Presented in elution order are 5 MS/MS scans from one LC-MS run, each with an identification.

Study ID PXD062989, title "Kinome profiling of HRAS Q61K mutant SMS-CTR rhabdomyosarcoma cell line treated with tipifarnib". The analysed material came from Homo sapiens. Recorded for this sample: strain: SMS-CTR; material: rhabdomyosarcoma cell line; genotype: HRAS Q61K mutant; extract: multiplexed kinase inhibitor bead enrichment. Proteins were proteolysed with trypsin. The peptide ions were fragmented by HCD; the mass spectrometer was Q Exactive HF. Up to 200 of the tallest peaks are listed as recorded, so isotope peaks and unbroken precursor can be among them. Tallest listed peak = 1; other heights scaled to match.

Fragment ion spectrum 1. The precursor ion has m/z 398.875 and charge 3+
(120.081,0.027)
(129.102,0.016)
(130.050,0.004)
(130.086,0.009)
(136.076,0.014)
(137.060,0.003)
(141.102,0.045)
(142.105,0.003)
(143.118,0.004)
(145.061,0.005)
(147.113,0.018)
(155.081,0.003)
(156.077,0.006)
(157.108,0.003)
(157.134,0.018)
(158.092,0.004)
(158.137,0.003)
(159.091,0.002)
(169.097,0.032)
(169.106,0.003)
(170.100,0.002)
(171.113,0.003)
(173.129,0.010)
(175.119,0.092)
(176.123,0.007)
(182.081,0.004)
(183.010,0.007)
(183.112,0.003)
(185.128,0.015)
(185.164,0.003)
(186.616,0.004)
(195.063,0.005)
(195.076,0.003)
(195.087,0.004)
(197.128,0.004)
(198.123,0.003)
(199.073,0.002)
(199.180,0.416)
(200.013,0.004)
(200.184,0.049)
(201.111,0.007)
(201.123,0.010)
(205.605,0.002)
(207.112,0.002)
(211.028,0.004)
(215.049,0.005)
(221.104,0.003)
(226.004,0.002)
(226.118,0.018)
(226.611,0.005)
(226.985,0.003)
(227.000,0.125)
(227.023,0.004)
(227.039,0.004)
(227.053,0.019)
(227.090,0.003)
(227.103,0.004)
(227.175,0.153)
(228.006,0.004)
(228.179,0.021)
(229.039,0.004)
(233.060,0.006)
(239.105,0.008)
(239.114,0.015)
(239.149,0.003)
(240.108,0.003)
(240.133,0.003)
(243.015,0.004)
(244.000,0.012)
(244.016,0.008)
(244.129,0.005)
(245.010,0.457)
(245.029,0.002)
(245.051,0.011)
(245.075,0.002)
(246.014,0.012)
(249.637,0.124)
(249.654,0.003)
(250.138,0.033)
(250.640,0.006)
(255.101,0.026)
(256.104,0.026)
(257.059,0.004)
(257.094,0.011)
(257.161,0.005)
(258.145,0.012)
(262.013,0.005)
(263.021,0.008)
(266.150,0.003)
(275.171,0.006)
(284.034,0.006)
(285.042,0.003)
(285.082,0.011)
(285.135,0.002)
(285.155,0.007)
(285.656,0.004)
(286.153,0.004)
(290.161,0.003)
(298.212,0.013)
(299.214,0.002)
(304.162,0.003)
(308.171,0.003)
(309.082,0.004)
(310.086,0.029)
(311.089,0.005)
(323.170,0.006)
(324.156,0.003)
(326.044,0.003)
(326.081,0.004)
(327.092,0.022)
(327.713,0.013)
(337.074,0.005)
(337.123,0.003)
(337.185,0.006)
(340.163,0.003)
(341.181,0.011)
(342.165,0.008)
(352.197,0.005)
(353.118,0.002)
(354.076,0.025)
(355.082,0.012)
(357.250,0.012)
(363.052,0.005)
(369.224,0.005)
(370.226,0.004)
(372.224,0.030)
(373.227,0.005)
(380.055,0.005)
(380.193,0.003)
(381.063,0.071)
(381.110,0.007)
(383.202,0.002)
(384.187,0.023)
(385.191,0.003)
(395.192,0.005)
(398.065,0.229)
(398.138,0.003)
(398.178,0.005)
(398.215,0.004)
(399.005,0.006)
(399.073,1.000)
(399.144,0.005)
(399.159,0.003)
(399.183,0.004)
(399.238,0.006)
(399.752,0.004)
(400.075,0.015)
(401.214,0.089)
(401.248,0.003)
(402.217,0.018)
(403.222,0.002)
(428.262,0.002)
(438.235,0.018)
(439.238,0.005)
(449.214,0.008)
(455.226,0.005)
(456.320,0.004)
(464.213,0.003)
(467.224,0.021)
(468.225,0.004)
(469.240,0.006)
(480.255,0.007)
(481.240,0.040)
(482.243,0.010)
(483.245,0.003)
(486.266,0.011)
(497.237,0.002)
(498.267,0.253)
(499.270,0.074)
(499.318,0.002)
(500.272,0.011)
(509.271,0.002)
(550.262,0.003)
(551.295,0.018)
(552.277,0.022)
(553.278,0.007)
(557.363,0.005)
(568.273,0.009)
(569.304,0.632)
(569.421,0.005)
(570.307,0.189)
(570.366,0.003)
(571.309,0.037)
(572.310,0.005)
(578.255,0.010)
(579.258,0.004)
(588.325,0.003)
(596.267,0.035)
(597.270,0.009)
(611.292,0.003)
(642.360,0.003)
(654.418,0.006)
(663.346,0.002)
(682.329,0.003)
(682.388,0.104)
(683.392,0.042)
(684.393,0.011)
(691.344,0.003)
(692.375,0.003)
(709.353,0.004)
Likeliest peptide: HTLDELNPQK (90%)
Monoisotopic mass: 1193.6041 Da
Protein match: 5'-AMP-activated protein kinase catalytic subunit alpha-1 (PRKAA1, Q13131)
Residues: 387-396
Protein's organism: Homo sapiens
Peak identities: 129.10 y1-H2O | 130.09 y1-NH3 | 147.11 y1 | 186.62 y3(2+) | 221.10 b2-H2O | 239.11 b2 | 257.16 y2-H2O | 258.15 y2-NH3 | 275.17 y2 | 352.20 b3 | 372.22 y3 | 373.23 y3 iso1 | 449.21 b4-H2O | 467.22 b4 | 468.23 b4 iso1 | 469.24 y4-NH3 | 486.27 y4 | 568.27 a5 | 578.26 b5-H2O | 579.26 b5-H2O iso1 | 596.27 b5 | 597.27 b5 iso1 | 691.34 b6-H2O | 709.35 b6

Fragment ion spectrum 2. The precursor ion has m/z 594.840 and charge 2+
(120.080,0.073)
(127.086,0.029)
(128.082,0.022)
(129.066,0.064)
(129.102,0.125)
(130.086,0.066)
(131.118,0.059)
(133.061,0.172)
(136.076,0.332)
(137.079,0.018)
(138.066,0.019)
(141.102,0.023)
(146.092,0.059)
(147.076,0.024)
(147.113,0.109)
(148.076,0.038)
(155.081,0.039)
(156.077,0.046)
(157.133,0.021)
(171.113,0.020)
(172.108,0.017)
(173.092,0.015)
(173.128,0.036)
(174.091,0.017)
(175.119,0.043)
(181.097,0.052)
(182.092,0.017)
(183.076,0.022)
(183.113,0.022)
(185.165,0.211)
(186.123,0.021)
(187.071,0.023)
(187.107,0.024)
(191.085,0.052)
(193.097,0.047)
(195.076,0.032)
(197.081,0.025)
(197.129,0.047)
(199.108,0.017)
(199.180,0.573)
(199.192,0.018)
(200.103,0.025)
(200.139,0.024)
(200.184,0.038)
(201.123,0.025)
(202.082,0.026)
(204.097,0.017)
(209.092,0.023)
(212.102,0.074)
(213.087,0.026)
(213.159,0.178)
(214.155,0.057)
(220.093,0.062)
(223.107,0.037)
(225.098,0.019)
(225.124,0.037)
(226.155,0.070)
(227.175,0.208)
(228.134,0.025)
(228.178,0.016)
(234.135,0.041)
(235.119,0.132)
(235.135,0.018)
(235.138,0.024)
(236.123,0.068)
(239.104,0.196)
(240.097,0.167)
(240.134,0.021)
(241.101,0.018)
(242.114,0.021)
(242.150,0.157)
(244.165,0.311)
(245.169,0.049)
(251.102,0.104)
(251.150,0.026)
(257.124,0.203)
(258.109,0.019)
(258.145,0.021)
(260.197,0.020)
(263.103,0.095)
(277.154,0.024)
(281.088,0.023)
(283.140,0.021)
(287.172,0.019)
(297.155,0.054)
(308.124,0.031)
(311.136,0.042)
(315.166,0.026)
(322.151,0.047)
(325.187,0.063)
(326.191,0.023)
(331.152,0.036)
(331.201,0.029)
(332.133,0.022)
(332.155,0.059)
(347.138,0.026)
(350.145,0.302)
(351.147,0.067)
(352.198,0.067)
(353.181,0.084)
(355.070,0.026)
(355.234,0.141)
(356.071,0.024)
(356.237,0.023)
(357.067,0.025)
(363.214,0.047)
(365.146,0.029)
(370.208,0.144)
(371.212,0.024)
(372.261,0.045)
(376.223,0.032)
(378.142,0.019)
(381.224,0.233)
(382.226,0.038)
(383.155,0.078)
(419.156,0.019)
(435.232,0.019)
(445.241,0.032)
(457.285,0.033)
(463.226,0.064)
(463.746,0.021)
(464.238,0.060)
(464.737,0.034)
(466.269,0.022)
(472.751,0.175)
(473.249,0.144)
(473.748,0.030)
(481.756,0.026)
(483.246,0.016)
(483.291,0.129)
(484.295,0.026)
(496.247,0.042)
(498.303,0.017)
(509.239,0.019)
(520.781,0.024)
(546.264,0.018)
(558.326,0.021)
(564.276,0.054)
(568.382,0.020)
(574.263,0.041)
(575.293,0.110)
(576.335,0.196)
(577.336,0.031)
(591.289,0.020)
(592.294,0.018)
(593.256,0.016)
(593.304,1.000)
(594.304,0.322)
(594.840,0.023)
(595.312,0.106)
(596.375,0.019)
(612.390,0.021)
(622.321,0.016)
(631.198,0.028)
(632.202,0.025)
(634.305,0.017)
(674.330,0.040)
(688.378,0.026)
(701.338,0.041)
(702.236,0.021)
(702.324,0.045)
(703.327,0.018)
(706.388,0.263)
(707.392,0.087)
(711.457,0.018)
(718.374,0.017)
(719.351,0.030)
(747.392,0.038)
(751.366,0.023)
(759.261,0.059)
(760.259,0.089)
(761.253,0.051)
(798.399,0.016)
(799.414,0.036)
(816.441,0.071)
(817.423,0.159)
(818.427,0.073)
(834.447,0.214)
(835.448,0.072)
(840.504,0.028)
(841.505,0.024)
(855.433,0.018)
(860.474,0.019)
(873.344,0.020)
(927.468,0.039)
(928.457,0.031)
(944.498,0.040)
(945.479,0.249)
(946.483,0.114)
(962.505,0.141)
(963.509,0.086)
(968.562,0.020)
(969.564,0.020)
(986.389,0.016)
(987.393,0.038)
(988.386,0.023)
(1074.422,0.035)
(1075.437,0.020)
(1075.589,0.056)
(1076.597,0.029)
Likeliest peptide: ILQQIPDHPK (99%)
Monoisotopic mass: 1187.6663 Da
Protein match: Desmocollin-1 (DSC1, Q08554)
Residues: 283-292
Protein's organism: Homo sapiens
Peak identities: 129.10 y1-H2O | 130.09 y1-NH3 | 147.11 y1 | 199.18 a2 | 226.16 y2-H2O | 227.18 b2 | 228.18 b2 iso1 | 244.17 y2 | 245.17 y2 iso1 | 297.16 y5(2+) | 350.15 internal PDH | 351.15 internal PDH iso1 | 355.23 b3 | 356.24 b3 iso1 | 363.21 y3-H2O | 370.21 internal LQQ | 371.21 internal LQQ iso1 | 381.22 y3 | 382.23 y3 iso1 | 466.27 b4-NH3 | 472.75 y8-H2O(2+) | 473.25 y8-H2O(2+) iso1 | 473.75 y8-H2O(2+) iso2 | 481.76 y8(2+) | 483.29 b4 | 484.30 b4 iso1 | 496.25 y4 | 575.29 y5-H2O | 594.84 p(2+) | 688.38 y6-H2O | 706.39 y6 | 707.39 y6 iso1 | 816.44 y7-H2O | 817.42 y7-NH3 | 818.43 y7-NH3 iso1 | 834.45 y7 | 835.45 y7 iso1 | 944.50 y8-H2O | 945.48 y8-NH3 | 946.48 y8-NH3 iso1 | 962.51 y8 | 963.51 y8 iso1 | 1075.59 y9 | 1076.60 y9 iso1

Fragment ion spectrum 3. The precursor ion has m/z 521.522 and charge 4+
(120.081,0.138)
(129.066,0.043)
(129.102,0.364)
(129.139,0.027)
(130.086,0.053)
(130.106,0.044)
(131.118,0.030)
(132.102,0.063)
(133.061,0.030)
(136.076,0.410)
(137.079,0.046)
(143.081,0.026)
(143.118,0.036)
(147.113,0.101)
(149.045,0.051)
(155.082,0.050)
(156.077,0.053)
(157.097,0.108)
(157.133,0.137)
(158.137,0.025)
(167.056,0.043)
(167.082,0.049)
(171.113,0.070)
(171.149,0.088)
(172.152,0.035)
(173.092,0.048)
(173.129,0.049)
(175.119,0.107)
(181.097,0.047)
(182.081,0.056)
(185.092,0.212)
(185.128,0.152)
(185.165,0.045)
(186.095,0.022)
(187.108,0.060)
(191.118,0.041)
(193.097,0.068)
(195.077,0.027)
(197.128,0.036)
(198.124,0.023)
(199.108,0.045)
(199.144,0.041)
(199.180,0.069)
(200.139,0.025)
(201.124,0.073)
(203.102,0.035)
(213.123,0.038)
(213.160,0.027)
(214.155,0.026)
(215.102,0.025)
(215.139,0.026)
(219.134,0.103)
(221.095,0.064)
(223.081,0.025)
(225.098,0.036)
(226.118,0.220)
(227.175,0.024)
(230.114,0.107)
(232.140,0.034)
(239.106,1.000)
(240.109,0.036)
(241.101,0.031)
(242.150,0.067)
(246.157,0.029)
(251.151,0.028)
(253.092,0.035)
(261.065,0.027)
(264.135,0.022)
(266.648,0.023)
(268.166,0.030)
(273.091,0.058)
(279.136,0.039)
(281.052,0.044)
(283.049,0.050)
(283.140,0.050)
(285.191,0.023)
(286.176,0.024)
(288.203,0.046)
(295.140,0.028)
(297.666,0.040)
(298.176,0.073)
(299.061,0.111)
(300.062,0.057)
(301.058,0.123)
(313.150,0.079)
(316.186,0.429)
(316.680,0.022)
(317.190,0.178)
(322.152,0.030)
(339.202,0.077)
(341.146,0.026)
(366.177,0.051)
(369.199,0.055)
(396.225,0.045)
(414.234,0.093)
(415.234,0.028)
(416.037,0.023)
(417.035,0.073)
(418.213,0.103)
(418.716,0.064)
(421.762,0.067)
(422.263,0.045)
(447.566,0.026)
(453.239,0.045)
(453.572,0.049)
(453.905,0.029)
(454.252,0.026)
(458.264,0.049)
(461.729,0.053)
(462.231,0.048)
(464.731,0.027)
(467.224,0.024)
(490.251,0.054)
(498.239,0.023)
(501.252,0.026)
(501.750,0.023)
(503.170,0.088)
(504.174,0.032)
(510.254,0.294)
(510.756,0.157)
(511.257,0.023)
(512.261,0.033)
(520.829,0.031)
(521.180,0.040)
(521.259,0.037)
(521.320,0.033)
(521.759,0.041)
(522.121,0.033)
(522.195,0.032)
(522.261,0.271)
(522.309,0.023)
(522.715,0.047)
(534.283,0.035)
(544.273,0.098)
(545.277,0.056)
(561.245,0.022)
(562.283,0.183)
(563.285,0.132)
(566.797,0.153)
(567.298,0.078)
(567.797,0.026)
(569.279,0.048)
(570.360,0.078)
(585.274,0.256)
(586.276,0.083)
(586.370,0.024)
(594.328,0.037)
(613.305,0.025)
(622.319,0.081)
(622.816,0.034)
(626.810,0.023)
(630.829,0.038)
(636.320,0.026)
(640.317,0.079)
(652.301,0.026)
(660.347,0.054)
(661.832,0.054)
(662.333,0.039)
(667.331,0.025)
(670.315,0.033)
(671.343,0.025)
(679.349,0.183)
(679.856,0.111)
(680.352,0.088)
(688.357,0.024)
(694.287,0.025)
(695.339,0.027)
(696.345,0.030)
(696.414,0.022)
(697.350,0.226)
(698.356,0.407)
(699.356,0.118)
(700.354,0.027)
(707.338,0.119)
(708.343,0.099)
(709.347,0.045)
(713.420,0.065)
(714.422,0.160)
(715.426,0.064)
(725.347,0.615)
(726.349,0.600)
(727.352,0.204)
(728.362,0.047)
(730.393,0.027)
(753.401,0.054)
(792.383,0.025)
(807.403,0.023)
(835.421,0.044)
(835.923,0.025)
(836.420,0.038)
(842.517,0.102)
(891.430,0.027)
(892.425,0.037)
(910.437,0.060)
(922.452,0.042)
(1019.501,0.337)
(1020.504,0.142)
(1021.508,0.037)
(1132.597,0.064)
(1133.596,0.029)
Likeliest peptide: IATQPTNPQLPSHISEHGR (99%)
Monoisotopic mass: 2082.0606 Da
Protein match: Mitogen-activated protein kinase kinase kinase 3 (MAP3K3, Q99759)
Residues: 579-597
Protein's organism: Homo sapiens
Peak identities: 157.13 a2 | 158.14 a2 iso1 | 175.12 y1 | 185.13 b2 | 232.14 y2 | 268.17 b3-H2O | 286.18 b3 | 295.14 internal PTN-H2O | 298.18 internal LPS | 313.15 internal PTN | 322.15 internal PSH | 339.20 internal PQL | 369.20 y3 | 396.23 b4-H2O | 414.23 b4 | 415.23 b4 iso1 | 418.21 y7(2+) | 418.72 y7(2+) iso1 | 453.24 y12(3+) | 453.57 y12(3+) iso1 | 453.91 y12(3+) iso2 | 461.73 y8(2+) | 462.23 y8(2+) iso1 | 467.22 internal HISE | 498.24 y4 | 501.25 y9-H2O(2+) | 501.75 y9-H2O(2+) iso1 | 510.25 y9(2+) | 510.76 y9(2+) iso1 | 511.26 y9(2+) iso2 | 566.80 y10(2+) | 567.30 y10(2+) iso1 | 567.80 y10(2+) iso2 | 585.27 y5 | 586.28 y5 iso1 | 594.33 b6-H2O | 622.32 y11-NH3(2+) | 622.82 y11-NH3(2+) iso1 | 630.83 y11(2+) | 660.35 internal PQLPSH | 679.35 y12(2+) | 679.86 y12(2+) iso1 | 680.35 y12(2+) iso2 | 698.36 y6 | 699.36 y6 iso1 | 700.35 y6 iso2 | 835.42 y7 | 836.42 y7 iso1 | 922.45 y8 | 1019.50 y9 | 1020.50 y9 iso1 | 1021.51 y9 iso2 | 1132.60 y10 | 1133.60 y10 iso1

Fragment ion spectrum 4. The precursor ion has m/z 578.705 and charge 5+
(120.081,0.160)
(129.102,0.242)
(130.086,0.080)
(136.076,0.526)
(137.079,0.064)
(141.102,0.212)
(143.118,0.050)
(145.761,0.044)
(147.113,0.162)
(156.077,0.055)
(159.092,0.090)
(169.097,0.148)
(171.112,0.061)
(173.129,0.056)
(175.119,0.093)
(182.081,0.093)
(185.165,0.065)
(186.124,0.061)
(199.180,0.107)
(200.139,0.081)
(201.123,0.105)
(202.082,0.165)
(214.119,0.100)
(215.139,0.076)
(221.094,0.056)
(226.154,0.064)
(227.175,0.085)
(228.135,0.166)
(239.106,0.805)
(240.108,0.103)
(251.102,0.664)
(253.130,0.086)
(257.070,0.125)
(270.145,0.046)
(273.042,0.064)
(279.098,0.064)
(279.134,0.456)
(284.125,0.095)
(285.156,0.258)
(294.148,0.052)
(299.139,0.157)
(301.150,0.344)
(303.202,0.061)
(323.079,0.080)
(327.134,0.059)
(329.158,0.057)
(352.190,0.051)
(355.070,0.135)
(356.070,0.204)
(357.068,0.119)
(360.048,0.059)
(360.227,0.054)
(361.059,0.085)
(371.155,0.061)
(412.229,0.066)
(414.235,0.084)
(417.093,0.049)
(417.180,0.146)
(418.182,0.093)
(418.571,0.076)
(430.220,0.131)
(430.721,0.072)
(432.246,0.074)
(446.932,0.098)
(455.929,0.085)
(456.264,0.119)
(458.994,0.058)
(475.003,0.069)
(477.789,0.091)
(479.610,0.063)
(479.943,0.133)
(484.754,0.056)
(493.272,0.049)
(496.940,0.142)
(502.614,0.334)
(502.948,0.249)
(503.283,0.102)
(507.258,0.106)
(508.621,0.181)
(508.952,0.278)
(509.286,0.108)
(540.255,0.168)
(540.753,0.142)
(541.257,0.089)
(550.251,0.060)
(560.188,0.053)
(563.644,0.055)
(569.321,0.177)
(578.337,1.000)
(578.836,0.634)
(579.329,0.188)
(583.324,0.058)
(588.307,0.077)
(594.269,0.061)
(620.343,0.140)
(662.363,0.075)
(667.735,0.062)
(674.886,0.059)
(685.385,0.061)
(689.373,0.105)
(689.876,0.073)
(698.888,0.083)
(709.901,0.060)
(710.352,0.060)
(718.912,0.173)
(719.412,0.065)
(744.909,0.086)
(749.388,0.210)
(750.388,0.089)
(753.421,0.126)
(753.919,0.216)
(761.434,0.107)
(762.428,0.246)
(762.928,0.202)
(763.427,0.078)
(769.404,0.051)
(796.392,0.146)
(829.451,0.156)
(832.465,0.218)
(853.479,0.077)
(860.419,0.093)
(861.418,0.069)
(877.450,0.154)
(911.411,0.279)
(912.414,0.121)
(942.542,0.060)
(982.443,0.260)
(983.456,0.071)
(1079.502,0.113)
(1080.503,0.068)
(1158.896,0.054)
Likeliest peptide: KPPRPGAPGHLGSLASLSSPADSYNEGVK (90%)
Monoisotopic mass: 2888.4781 Da
Protein match: Focal adhesion kinase 1 (PTK2, Q05397)
Residues: 875-903
Protein's organism: Homo sapiens
Peak identities: 129.10 y1-H2O | 130.09 y1-NH3 | 136.08 immonium Y | 137.08 immonium Y iso1 | 147.11 y1 | 226.15 b2 | 284.13 internal PAD | 303.20 y3 | 371.16 internal SPAD | 414.24 y4-H2O | 432.25 y4 | 455.93 b14(3+) | 456.26 b14(3+) iso1 | 479.61 b15(3+) | 508.62 b16(3+) | 508.95 b16(3+) iso1 | 509.29 b16(3+) iso2 | 540.26 y10(2+) | 540.75 y10(2+) iso1 | 541.26 y10(2+) iso2 | 674.89 b14-NH3(2+) | 709.90 b15-H2O(2+) | 718.91 b15(2+) | 719.41 b15(2+) iso1 | 753.42 b16-H2O(2+) | 753.92 b16-NH3(2+) | 762.43 b16(2+) | 762.93 b16(2+) iso1 | 763.43 b16(2+) iso2 | 796.39 y7 | 853.48 b18-H2O(2+) | 911.41 y8 | 912.41 y8 iso1 | 982.44 y9 | 1079.50 y10 | 1080.50 y10 iso1
Probably mixed in: DYQELM[Oxidation]NVK (2+, m/z 578.27): 279.10 b2 | 360.23 y3 | 507.26 y4 | 620.34 y5 | 749.39 y6 | 877.45 y7

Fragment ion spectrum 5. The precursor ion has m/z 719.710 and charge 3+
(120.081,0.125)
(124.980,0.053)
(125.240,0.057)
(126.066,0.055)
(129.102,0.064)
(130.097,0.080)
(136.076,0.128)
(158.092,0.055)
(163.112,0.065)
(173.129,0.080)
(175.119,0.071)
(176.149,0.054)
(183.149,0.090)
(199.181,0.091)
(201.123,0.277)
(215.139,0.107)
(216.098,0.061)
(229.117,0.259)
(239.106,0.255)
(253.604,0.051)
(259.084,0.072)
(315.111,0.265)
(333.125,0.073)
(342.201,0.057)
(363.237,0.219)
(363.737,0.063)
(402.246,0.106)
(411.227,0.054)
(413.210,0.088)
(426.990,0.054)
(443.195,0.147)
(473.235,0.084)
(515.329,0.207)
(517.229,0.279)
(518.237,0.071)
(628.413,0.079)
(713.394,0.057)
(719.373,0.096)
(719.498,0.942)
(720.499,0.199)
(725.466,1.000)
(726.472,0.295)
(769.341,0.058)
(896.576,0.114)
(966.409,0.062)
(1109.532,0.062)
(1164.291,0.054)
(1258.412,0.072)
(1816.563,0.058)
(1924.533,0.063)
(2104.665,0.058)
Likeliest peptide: DLIDQSQSSGSGSGLPLLVQR (90%)
Monoisotopic mass: 2156.1073 Da
Protein match: Bone morphogenetic protein receptor type-1A (BMPR1A, P36894)
Residues: 208-228
Protein's organism: Homo sapiens
Peak identities: 158.09 y1-NH3 | 175.12 y1 | 201.12 a2 | 216.10 internal QS | 229.12 b2 | 342.20 b3 | 363.24 y6(2+) | 363.74 y6(2+) iso1 | 402.25 y3 | 515.33 y4 | 628.41 y5 | 725.47 y6 | 726.47 y6 iso1